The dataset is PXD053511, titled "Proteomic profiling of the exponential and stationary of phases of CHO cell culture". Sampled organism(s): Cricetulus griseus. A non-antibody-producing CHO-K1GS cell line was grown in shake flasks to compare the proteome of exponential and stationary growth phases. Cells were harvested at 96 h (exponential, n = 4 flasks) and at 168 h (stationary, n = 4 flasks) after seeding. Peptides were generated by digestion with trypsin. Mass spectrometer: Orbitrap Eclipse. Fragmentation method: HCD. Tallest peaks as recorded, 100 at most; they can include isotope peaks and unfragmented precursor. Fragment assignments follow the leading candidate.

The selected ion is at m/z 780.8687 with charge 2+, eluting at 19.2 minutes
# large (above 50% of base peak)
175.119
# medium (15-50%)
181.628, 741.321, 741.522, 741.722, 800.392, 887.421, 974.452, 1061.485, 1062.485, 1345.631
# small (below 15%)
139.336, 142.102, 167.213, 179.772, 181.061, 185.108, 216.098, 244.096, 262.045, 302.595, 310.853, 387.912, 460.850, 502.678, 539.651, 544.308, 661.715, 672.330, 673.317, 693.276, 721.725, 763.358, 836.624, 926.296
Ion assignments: y12 (1061.485), y11 (974.452), y16 (1345.631), y10 (887.421), y12 13C (1062.485), y9 (800.392), y16²⁺ (673.317), y7 (672.330), b2 (216.098)
Assignment: SQGGGLSSSGAGEGQGPK
Match probability: 90%
Modifications: none
Chemical formula: C61H101N21O27
Share of listed intensity explained: 31%
Order taken from the database: S1-Q2, G3-L6, G10-A11, G12-K18